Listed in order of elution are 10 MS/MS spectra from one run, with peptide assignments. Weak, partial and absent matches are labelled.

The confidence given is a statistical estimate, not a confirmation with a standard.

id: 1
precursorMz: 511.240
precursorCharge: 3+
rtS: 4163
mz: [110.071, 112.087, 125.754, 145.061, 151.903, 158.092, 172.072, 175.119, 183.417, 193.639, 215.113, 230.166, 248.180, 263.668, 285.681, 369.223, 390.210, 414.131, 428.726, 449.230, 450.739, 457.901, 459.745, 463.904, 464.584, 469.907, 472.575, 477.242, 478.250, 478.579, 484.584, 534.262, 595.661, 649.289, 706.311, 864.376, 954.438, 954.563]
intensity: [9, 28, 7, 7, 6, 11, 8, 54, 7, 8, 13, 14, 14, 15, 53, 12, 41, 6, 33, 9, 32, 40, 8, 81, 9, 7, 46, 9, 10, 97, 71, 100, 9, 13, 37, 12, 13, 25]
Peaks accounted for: y1 (175.119), y4 (390.210), y5 (477.242), y6 (534.262), y7 (649.289), y8 (706.311), y10 (864.376), b1++ (193.639), y1-NH3 (158.092), y2-NH3 (215.113), b3-H3PO4++ (285.681), b7-H3PO4++ (450.739), parent-H3PO4+++ (478.579), internal GS (145.061), immonium R-NH3 (112.087)
Ranked matches: {"(+229.16)-RTT(+79.97)GTGDGSGTGR": "medium", "(+229.16)-RT(+79.97)TGTGDGSGTGR": "very low"}
The fragments leave the site open.

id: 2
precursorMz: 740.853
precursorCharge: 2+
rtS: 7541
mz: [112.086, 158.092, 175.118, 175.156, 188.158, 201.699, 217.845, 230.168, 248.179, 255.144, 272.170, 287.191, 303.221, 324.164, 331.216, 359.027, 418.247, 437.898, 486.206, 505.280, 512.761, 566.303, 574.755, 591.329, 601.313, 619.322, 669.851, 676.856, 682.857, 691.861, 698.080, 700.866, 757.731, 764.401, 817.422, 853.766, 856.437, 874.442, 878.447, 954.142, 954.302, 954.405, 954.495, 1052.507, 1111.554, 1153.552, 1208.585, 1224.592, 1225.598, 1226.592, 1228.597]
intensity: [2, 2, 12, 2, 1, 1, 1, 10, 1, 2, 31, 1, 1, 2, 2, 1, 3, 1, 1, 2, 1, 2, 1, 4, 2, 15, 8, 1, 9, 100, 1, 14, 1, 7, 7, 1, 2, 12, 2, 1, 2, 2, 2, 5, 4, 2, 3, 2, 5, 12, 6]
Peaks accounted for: y1 (175.118), y2 (272.170), b1 (331.216), b2 (418.247), b3 (505.280), b4 (619.322), b6 (817.422), b7 (874.442), y1-NH3 (158.092), y2-NH3 (255.144), y6-H3PO4 (566.303), y8-H3PO4 (764.401), y9-H3PO4 (878.447), y11-H3PO4 (1052.507), b4-H2O (601.313), b7-H2O (856.437), b10-H3PO4 (1111.554), a1 (303.221), a4 (591.329), parent-H3PO4++ (691.861), immonium R-NH3 (112.086), intact tag (230.168)
Ranked matches: {"(+229.16)-TSSNPTGPAS(+79.97)PR": "high"}

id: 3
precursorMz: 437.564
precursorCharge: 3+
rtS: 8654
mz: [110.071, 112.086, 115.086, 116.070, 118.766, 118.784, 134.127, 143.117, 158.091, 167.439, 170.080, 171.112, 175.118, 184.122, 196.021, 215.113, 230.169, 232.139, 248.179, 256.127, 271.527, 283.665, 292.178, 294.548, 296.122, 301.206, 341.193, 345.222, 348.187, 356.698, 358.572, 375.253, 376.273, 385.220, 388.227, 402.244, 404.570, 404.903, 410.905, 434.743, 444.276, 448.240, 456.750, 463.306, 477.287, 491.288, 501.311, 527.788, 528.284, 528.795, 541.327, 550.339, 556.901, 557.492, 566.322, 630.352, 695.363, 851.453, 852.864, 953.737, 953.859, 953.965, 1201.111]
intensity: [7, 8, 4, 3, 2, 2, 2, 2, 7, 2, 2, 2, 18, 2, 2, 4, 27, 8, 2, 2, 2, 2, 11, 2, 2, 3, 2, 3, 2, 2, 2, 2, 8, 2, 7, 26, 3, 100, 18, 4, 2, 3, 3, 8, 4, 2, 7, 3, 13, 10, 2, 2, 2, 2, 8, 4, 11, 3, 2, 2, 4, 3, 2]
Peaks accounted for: y1 (175.118), y2 (232.139), y3 (345.222), y4 (402.244), y5 (501.311), y6 (630.352), b1 (301.206), y1-NH3 (158.091), y2-NH3 (215.113), y4-NH3 (385.220), y9-H3PO4++ (456.750), b4-H3PO4++ (292.178), b5-H3PO4++ (356.698), b7-H3PO4++ (434.743), b8-H3PO4++ (491.288), parent-H3PO4+++ (404.903), internal GL-CO (143.117), internal GL (171.112), immonium R-NH3 (112.086), intact tag (230.169)
Ranked matches: {"(+229.16)-AGS(+79.97)REVGLGR": "high"}

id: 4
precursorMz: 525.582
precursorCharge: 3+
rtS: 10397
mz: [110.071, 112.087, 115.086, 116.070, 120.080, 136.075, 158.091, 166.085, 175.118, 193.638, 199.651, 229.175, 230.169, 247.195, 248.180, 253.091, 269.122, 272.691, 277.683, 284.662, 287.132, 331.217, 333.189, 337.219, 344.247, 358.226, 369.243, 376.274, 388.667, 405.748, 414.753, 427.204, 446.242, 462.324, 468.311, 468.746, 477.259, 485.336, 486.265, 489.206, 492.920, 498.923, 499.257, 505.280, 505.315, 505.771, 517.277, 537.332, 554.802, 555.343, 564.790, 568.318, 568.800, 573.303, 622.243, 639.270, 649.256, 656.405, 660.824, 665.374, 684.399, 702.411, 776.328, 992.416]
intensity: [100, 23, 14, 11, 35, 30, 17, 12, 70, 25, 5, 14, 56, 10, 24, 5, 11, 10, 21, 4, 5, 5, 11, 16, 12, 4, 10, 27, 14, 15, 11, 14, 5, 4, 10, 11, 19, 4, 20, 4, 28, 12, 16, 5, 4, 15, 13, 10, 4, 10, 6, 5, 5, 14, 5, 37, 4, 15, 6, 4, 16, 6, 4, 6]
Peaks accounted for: y1 (175.118), y5 (639.270), y6 (776.328), y6++ (388.667), b1++ (193.638), b2 (485.336), y1-NH3 (158.091), y2-NH3 (287.132), y5-NH3 (622.243), y8-H3PO4 (992.416), b2-NH3 (468.311), b3-H3PO4++ (277.683), b6-H3PO4++ (477.259), b7-H3PO4++ (505.771), parent-H3PO4+++ (492.920), internal HD (253.091), immonium H (110.071), immonium R-NH3 (112.087), immonium F (120.080), immonium Y (136.075), intact tag (230.169)
Ranked matches: {"(+229.16)-RVS(+79.97)FHDGYER": "high"}

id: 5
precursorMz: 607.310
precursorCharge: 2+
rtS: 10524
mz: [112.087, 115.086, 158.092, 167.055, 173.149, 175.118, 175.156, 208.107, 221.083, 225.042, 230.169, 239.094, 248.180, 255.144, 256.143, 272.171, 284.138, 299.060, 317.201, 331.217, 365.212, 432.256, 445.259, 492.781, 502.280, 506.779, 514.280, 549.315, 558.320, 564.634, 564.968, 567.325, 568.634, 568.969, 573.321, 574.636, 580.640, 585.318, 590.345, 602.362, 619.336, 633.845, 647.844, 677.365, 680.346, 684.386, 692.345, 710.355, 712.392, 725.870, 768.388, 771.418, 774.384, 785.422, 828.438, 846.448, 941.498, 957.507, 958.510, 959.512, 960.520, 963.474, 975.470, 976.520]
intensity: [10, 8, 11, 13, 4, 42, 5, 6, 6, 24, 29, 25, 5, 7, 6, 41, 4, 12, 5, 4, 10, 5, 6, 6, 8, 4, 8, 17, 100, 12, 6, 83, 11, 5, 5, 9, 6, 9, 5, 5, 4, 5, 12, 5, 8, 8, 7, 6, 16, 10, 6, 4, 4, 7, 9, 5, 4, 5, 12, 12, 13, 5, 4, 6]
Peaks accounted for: y1 (175.118), y4 (432.256), y6 (602.362), b1 (331.217), b2 (445.259), y1-NH3 (158.092), y8-H3PO4 (785.422), b3-H3PO4 (514.280), b4-H3PO4 (585.318), b5-H3PO4 (684.386), b6-H3PO4 (771.418), b7-H3PO4 (828.438), parent-H3PO4++ (558.320), immonium R-NH3 (112.087), intact tag (230.169)
Ranked matches: {"(+229.16)-TNS(+79.97)AVSGLR": "high"}

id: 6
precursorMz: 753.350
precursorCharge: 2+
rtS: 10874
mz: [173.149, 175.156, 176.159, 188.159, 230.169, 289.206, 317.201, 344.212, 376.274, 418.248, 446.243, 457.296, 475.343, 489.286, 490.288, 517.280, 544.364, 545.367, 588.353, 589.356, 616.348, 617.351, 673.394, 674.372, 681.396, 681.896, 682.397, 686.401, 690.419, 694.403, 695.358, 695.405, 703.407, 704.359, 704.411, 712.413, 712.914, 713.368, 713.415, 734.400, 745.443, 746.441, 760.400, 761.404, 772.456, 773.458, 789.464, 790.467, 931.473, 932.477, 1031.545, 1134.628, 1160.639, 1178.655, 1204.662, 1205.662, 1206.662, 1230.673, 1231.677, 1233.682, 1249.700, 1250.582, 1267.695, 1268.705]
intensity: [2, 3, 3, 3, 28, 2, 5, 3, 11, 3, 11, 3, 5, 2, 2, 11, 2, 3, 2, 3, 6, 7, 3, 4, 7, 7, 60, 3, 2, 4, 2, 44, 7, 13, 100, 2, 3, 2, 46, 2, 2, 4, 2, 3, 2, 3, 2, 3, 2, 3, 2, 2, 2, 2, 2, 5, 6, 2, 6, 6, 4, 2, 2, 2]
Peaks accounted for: b1 (344.212), b2 (457.296), b4 (734.400), parent-H3PO4++ (704.359), intact tag (230.169)
Ranked matches: {"(+229.16)-NLYNAT(+79.97)GSNSR": "very low", "(+229.16)-NLYNATGSNS(+79.97)R": "very low", "(+229.16)-NLYNATGS(+79.97)NSR": "very low", "(+229.16)-NLY(+79.97)NATGSNSR": "very low"}
The fragments leave the site open.

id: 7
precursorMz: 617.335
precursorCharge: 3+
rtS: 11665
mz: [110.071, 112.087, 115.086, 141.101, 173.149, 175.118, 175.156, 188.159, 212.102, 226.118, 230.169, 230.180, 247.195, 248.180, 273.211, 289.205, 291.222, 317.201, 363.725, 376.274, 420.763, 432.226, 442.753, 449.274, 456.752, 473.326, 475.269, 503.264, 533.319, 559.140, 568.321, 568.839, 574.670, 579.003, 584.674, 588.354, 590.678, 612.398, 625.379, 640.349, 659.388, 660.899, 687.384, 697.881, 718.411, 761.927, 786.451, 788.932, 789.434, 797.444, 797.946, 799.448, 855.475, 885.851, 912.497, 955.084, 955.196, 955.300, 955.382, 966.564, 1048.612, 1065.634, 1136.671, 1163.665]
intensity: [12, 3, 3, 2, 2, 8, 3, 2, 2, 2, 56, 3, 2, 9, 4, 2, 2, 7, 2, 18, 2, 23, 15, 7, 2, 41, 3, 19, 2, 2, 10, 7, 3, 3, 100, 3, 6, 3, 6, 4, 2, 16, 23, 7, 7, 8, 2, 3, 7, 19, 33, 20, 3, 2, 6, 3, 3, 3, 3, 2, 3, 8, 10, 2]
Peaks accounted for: y1 (376.274), y2 (473.326), y5++ (420.763), y6++ (449.274), b1 (317.201), b2 (432.226), b3 (503.264), b5 (687.384), b6 (786.451), y3-NH3 (612.398), y4-NH3++ (363.725), y7-H3PO4 (966.564), y8-H3PO4 (1065.634), y8-H3PO4++ (533.319), y9-H3PO4 (1136.671), y9-H3PO4++ (568.839), y10-H3PO4++ (625.379), y11-H3PO4++ (660.899), y12-H3PO4++ (718.411), b7-H3PO4 (855.475), b8-H3PO4 (912.497), b11-H3PO4++ (640.349), a1 (289.205), a3 (475.269), a5 (659.388), parent-H3PO4+++ (584.674), internal PN (212.102), immonium R-NH3 (112.087), intact tag (230.169)
Ranked matches: {"(+229.16)-SDALAVS(+79.97)GPNRPK(+229.16)": "high"}

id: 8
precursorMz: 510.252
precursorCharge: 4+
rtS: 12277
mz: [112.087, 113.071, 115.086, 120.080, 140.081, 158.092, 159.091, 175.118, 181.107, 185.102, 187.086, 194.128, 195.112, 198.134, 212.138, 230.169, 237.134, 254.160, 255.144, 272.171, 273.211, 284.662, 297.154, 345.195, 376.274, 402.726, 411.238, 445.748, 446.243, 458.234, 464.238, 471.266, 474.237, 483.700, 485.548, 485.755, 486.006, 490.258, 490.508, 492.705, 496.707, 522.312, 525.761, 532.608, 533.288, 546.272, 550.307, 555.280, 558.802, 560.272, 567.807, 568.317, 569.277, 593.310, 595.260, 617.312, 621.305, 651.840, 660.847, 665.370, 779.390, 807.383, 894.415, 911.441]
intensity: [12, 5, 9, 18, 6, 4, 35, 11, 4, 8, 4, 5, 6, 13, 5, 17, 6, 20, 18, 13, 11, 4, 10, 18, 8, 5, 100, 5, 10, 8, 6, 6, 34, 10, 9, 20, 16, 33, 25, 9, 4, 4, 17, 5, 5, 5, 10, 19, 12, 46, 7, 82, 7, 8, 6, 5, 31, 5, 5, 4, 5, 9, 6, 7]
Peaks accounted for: y1 (175.118), y2 (272.171), y4 (471.266), y5 (568.317), y5++ (284.662), y7++ (411.238), b1 (345.195), b2 (474.237), b3 (621.305), b4 (807.383), b5 (894.415), b6++ (525.761), y1-NH3 (158.092), y2-H2O (254.160), y2-NH3 (255.144), y7-NH3++ (402.726), y8-H3PO4++ (445.748), b7-H3PO4++ (560.272), a2 (446.243), a3 (593.310), a4 (779.390), parent-H3PO4++++ (485.755), internal PAQ (297.154), internal PRPAQ (550.307), immonium R-NH3 (112.087), immonium F (120.080), immonium W (159.091), intact tag (230.169), parent-H3PO4++++ isotope (486.006)
Ranked matches: {"(+229.16)-DEFWSRS(+79.97)PRPAQPR": "high"}

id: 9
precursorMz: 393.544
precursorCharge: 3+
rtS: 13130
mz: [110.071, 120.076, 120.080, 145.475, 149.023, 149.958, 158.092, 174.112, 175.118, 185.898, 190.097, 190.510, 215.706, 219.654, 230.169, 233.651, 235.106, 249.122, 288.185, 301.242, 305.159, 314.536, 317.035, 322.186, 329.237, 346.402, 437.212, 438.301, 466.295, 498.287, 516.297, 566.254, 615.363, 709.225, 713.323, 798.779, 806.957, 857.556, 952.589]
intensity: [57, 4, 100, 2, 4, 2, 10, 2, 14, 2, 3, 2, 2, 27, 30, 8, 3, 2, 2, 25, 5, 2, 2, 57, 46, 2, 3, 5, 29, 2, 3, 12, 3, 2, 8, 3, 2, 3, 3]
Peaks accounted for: y1 (175.118), y2 (322.186), y3 (437.212), y4 (566.254), y5 (713.323), b1 (329.237), b2 (466.295), b2++ (233.651), y1-NH3 (158.092), y2-NH3 (305.159), a1 (301.242), a2 (438.301), immonium H (110.071), immonium F (120.080), intact tag (230.169)
Ranked matches: {"(+229.16)-VHFEDFR": "high"}

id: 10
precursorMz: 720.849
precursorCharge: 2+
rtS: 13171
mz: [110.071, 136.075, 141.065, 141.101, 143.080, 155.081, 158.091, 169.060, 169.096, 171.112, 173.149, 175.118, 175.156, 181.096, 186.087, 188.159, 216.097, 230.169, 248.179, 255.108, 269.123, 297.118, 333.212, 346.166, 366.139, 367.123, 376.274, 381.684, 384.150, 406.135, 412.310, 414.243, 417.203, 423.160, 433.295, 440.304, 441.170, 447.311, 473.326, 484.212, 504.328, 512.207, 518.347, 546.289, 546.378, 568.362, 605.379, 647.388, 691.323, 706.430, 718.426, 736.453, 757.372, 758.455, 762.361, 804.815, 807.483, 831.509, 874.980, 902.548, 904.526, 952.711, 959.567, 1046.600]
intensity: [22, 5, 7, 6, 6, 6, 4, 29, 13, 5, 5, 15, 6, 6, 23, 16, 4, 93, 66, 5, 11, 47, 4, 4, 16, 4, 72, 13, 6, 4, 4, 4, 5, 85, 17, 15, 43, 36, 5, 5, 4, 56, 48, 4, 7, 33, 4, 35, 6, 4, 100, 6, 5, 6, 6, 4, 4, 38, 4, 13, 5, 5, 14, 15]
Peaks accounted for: y1 (376.274), y2 (447.311), y3 (518.347), y4 (647.388), y5 (718.426), y6 (831.509), y7 (902.548), y8 (959.567), y9 (1046.600), b2-H3PO4 (169.060), b3-H3PO4 (297.118), b4-H3PO4 (384.150), b5-H3PO4 (441.170), b6-H3PO4 (512.207), internal AA (143.080), internal GQ-CO (158.091), internal GQ (186.087), internal QS (216.097), intact tag (230.169)
Ranked matches: {"(+42.01)-S(+79.97)GQSGAIAEAAK(+229.16)": "high"}

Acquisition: Taxonomy: Chlamydomonas reinhardtii. Sample conditions: method: TMT 6-plex, Q Exactive Plus. Digestion: trypsin. Fragmentation was carried out by HCD.